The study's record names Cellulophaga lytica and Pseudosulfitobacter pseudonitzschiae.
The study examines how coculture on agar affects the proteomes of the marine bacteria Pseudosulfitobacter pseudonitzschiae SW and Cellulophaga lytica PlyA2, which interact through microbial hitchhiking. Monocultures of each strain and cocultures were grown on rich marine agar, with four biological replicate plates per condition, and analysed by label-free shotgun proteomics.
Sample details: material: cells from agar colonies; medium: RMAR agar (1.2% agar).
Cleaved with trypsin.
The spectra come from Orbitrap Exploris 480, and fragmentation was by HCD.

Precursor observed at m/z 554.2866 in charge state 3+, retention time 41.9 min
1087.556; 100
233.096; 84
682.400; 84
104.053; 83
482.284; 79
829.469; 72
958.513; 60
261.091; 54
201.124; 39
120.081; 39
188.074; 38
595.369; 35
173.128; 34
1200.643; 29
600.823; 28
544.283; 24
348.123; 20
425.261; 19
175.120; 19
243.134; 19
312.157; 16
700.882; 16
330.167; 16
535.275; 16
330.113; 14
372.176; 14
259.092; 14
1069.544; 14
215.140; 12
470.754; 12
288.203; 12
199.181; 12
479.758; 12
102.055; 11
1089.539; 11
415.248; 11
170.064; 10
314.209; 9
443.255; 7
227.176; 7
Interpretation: MESLIEEFSLGHIR
Posterior probability: 99%
PTMs: none
Formula: C73H117N19O23S
Monoisotopic mass: 1659.8290 Da
Mass error: +5.4 ppm
Intensity explained: 94%
Cleavages seen: 12 of 13
Species: Cellulophaga lytica
Residues whose order the peaks leave open: M1-E2
Peak labels: 102.06 = imm(E), 104.05 = imm(M), 120.08 = imm(F), 173.13 = SL-CO internal, 175.12 = y1, 199.18 = LI-CO internal, 201.12 = SL internal, 215.14 = IE-CO internal, 227.18 = LI internal, 233.10 = a2, 243.13 = IE internal, 259.09 = EE internal, 261.09 = b2, 288.20 = y2, 312.16 = ESL-H2O internal, 314.21 = SLI internal, 330.11 = b3-H2O, 330.17 = ESL internal, 348.12 = b3, 372.18 = IEE internal, 425.26 = y3, 470.75 = y8-H2O++, 479.76 = y8++, 482.28 = y4, 535.28 = y9-H2O++, 544.28 = y9++, 595.37 = y5, 600.82 = y10++, 682.40 = y6, 700.88 = y12++, 829.47 = y7, 958.51 = y8, 1069.54 = y9-H2O, 1087.56 = y9, 1200.64 = y10